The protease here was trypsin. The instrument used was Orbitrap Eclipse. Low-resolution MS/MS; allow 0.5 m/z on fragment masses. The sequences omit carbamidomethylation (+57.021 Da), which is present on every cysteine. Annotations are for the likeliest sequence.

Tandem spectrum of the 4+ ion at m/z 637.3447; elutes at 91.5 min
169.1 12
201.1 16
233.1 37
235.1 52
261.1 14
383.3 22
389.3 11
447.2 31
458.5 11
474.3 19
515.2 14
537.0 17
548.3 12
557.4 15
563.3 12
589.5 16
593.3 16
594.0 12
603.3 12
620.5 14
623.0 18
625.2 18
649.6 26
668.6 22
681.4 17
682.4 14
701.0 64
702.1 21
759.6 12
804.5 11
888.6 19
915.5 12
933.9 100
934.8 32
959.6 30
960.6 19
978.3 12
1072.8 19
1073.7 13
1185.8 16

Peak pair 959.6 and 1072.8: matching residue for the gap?
The match is leucine or isoleucine (L/I): gap 113.2, residue mass 113.1.

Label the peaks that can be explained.
389.3: y3 +IEK, 759.6: y6 +IKE, 888.6: y7 +E, 959.6: y8 +A, 1072.8: y9 +L, 537.0: y9^2+, 1185.8: y10 +L, 933.9: y17^2+, 623.0: y17^3+, 668.6: y18^3+ +H, 701.0: y19^3+ +P, 261.1: b2 +M[Oxidation]L, 447.2: b4 +AD, 589.5: b11^2+, 625.2: b12^2+ +A, 233.1: a2, 681.4: b6 or b13^2+, 960.6: y8 iso1, 1073.7: y9 iso1

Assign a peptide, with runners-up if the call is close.
  M[Oxidation]LADPHPDVNAALLLAEIKEIEK (99%)

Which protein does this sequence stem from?
Uncharacterized protein (TGME49_284620, S8FB83), residues 1244 to 1266.